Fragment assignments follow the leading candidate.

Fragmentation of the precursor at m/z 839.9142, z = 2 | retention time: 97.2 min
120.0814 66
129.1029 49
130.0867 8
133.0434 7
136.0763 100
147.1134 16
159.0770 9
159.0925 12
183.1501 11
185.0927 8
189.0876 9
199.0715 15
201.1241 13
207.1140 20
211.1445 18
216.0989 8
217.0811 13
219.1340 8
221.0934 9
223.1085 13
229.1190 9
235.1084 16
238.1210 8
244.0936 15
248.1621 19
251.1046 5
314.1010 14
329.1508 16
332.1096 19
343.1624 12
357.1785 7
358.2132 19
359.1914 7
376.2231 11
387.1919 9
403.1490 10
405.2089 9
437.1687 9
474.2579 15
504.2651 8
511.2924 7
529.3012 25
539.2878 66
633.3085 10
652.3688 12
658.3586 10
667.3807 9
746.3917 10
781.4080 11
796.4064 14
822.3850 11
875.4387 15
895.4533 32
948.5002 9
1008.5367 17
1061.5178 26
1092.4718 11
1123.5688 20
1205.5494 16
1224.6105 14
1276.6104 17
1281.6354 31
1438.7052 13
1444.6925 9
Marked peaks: 147.1134 [y1 +K], 248.1621 [y2 +T], 376.2231 [y3 +Q], 539.2878 [y4 +Y], 652.3688 [y5 +L], 781.4080 [y6 +E], 895.4533 [y7 +N], 1008.5367 [y8 +I], 1123.5688 [y9 +D], 1224.6105 [y10 +T], 1281.6354 [y11 +G], 1444.6925 [y12 +Y], 235.1084 [b2 +FS], 129.1029 [y1-H2O], 130.0867 [y1-NH3], 358.2132 [y3-H2O], 359.1914 [y3-NH3], 207.1140 [a2], 159.0770 [internal-GT], 189.0876 [internal-TD-CO], 199.0715 [internal-TD-H2O], 201.1241 [internal-DI-CO], 216.0989 [internal-NE-CO], 217.0811 [internal-TD], 221.0934 [internal-YG], 223.1085 [internal-SY-CO], 229.1190 [internal-DI], 244.0936 [internal-NE], 251.1046 [internal-SY], 343.1624 [internal-DIN], 357.1785 [internal-INE], 437.1687 [internal-YGTD], 120.0814 [immonium F], 136.0763 [immonium Y]
Match: FSYGTDINELYQTK
Match confidence: fairly high, 90%
Alternative assignments: -
Modifications: none | Theoretical neutral mass: 1677.7886 Da | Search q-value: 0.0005 | Source protein: Uncharacterized protein (NEMVEDRAFT_v1g114899, A7SE54) | Taxon: Nematostella vectensis | Order not fixed by the main ion series: F1-S2

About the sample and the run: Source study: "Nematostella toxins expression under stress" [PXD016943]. The sample derives from Nematostella vectensis. Experimental condition: material: whole polyps (3 females pooled); strain: North Carolina population; treatment: control (20 °C, normal conditions). Proteins were cut into peptides with trypsin. Fragmentation by HCD; spectra measured on Q Exactive.